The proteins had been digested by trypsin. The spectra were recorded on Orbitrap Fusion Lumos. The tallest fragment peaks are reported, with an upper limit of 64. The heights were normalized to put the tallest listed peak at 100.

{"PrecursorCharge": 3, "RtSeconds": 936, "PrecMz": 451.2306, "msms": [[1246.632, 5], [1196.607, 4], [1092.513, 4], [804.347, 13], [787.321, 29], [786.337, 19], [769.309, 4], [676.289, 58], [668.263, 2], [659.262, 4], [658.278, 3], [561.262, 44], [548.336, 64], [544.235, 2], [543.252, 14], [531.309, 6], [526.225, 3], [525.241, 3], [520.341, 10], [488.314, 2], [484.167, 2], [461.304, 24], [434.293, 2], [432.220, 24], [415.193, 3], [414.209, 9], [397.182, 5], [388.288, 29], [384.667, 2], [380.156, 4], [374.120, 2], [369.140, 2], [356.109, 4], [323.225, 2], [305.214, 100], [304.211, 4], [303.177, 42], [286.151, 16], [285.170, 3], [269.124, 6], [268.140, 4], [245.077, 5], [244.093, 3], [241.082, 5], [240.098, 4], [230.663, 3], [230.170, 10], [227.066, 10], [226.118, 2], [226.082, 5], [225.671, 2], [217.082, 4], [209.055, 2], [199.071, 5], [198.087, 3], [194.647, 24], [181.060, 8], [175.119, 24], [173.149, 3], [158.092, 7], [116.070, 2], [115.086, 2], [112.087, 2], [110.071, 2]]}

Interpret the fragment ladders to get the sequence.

Precursor at m/z 451.2306 and 3+, hence neutral mass 1350.670 Da.

Start at 19.018 (water plus a proton) and follow the y series from the C-terminus:
y1 175.119: +156.101 = R
y2 303.177: +128.058 = Q
y3 432.220: +129.043 = E
y4 561.262: +129.042 = E
y5 676.289: +115.027 = D
y6 804.347: +128.058 = Q
From the last y ion to the intact peptide (MH+): 547.33 = a gap, perhaps D + K(+304.21)

Putting the steps together: (547.33 Da)QDEEQR. This is not a full sequence.

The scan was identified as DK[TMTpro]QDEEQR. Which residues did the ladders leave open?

547.33 Da is DK[TMTpro], whose residues add up to 547.329.
Its calculated mass is 1350.670 Da, and the precursor gives 1350.670.

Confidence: 99%
Fragment annotation:
intact tag	305.214
b2	548.336
y5	676.289
y4	561.262
y2	303.177
y6-NH3	787.321
y1	175.119
y3	432.220
y6-H2O	786.337
y2-NH3	286.151
y4-H2O	543.252
y6	804.347
internal DE-H2O	227.066
a2	520.341
y3-H2O	414.209
y1-NH3	158.092
b2-NH3	531.309
internal DE	245.077
y5-NH3	659.262
internal DEE-H2O	356.109
internal DE-CO	217.082
internal QD	244.093
y5-H2O	658.278
y3-NH3	415.193
internal DEE	374.120
y4-NH3	544.235
imm R-NH3	112.087